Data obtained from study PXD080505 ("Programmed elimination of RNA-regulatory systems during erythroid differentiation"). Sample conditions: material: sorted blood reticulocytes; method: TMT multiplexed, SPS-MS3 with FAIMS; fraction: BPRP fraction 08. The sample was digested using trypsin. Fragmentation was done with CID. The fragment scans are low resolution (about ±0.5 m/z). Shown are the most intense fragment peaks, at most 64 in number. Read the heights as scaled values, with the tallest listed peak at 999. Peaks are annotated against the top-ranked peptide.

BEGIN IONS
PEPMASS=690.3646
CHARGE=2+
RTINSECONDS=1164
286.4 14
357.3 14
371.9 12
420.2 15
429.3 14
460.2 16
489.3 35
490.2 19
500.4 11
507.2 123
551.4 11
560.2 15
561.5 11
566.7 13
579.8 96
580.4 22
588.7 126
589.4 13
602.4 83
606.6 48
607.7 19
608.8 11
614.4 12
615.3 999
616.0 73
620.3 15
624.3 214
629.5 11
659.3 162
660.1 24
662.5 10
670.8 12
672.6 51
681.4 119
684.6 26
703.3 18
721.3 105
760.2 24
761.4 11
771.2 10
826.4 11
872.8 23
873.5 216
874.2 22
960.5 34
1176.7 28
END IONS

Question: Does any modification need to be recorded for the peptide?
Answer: Yes. What should be reported: a TMT 6/10/11-plex tag on the N-terminus.

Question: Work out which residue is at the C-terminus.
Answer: Asparagine, N.

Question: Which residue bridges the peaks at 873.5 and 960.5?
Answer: The distance between the peaks is 87.0, which fits the residue mass of serine (S), 87.0.

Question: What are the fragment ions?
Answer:
ion	m/z
y5+	507.2
y7+ +TI	721.3
b4+	659.3
b6+ +TI	873.5
b7+ +S	960.5
b9+ +DT	1176.7
parent-H2O++	681.4

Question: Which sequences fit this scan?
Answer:
  [TMT6plex]-TQTVTISDTAN | 99%

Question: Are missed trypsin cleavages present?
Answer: There are none.

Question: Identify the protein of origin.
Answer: Protein 4.1 (Epb41, P48193, Mus musculus), residues 728 to 738.

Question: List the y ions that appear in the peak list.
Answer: y5 and y7.